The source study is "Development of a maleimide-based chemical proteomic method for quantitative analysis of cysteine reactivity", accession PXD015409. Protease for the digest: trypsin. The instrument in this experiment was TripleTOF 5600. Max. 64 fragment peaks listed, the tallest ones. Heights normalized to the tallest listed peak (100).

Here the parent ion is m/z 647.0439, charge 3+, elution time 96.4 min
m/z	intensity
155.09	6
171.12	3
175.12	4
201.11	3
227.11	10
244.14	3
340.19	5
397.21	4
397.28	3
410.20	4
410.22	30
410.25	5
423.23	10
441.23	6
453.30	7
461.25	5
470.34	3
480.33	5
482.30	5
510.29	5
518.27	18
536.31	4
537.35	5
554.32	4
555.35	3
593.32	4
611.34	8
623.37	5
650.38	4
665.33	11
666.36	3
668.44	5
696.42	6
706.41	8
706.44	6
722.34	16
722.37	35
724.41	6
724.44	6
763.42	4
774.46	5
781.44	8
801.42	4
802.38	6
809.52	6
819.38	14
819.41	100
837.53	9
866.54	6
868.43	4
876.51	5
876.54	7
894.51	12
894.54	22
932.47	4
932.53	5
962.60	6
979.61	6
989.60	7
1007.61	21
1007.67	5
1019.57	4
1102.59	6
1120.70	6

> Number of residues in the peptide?
It contains 19 residues.

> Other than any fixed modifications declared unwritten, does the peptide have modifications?
None.

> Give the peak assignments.
y1 (175.12), y8^2+ (410.22), internal-PELT (441.23), y4 (461.25), a5 (482.30), b5 (510.29), y5 (518.27), internal-PELTL (554.32), internal-PELTLG (611.34), b6 (623.37), y6 (665.33), b7-18 (706.41), y7 (722.37), b7 (724.41), y8-17 (802.38), y8 (819.41), a9 (866.54), b9-18 (876.51), b9 (894.54), b10-18 (989.60), b10 (1007.61), y11 (1102.59), b11 (1120.70)

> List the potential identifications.
LGLPELTLGIIPGFGGTQR [99%]

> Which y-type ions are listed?
y1, y4, y5, y6, y7, y8 and y11.

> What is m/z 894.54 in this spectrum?
m/z 894.54: b9, the first 9 residues (LGLPELTLG), charge 1+.